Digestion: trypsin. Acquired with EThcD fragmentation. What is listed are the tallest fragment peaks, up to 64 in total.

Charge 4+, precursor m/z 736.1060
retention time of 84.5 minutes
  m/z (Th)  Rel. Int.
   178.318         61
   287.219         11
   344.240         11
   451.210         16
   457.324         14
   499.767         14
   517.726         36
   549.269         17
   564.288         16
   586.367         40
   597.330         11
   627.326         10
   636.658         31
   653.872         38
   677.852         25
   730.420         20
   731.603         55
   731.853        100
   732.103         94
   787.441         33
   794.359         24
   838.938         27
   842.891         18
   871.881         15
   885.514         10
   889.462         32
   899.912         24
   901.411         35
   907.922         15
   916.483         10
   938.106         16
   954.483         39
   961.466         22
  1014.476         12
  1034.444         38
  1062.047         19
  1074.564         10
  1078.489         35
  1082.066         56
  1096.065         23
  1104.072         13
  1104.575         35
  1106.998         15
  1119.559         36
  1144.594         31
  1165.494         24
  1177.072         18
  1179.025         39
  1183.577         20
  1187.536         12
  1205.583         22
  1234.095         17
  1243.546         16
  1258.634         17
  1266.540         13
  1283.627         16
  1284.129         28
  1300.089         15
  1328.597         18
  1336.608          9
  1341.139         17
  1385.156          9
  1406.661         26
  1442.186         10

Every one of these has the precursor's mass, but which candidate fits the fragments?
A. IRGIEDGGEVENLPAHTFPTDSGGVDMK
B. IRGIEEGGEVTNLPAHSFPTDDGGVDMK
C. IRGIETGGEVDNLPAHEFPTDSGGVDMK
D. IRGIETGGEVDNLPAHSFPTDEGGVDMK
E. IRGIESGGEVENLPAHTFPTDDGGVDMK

Option E. b, y, c and z ions matched: 17 for A, 25 for B, 27 for C, 27 for D and 41 for E.

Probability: 99%
Ions assigned: 287.22 c2, 344.24 c3, 457.32 c4, 499.77 b10++, 517.73 y10++, 549.27 y5, 564.29 b11++, 586.37 c5, 636.66 b18+++, 677.85 b13++, 730.42 c7, 731.60 precursor-H2O++++, 731.85 precursor-NH3++++, 732.10 precursor-NH3++++ 13C, 787.44 c8, 794.36 y15++, 838.94 c16++, 842.89 z16++, 889.46 c17++, 899.91 z17++, 907.92 y17++, 916.48 c9, 938.11 c27+++, 954.48 b18++, 1034.44 y10, 1062.05 c20++, 1078.49 z20++, 1107.00 z21++, 1119.56 c21++, 1144.59 c11, 1165.49 z11, 1177.07 c22++, 1179.03 z23++, 1205.58 c23++, 1234.10 c24++, 1243.55 z24++, 1258.63 c12, 1266.54 z12, 1283.63 c25++, 1284.13 c25++ 13C, 1300.09 z25++, 1328.60 z26++, 1336.61 y26++, 1341.14 c26++, 1406.66 c27++